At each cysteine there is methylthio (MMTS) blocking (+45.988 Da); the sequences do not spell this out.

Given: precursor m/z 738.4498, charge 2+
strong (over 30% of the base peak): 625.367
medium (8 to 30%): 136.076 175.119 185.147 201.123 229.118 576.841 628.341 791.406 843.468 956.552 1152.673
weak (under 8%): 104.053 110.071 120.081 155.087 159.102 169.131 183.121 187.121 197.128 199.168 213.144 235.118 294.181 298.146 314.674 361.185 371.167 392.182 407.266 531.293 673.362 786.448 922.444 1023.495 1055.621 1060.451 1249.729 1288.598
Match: LIPPVLGLQEQLR, probability 99%
Mods: none | Source protein: Importin-13 (IPO13, Q5ZIC8) | Protein's organism: Gallus gallus
Interpreted peaks: 175.119: y1, 673.362: y5, 786.448: y6, 843.468: y7, 956.552: y8, 1055.621: y9, 1152.673: y10, 576.841: y10 2+, 1249.729: y11, 625.367: y11 2+, 197.128: internal-PV, 294.181: internal-PPV, 407.266: internal-IPPV
Probable second peptide in the scan: DLYANTVLSGGTTMYPGIADR, charge 3, m/z 739.03; its peaks: 229.118: b2, 361.185: y3, 392.182: b3, 531.293: y5, 628.341: y6, 791.406: y7, 922.444: y8, 1023.495: y9

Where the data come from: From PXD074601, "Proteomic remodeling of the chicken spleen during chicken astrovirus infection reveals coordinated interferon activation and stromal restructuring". The sample was prepared from Gallus gallus. Sample conditions: strain: specific-pathogen-free White Leghorn; material: spleen; time: 4 days post-infection. Proteins were subjected to digestion with trypsin. Spectrometer: Q Exactive.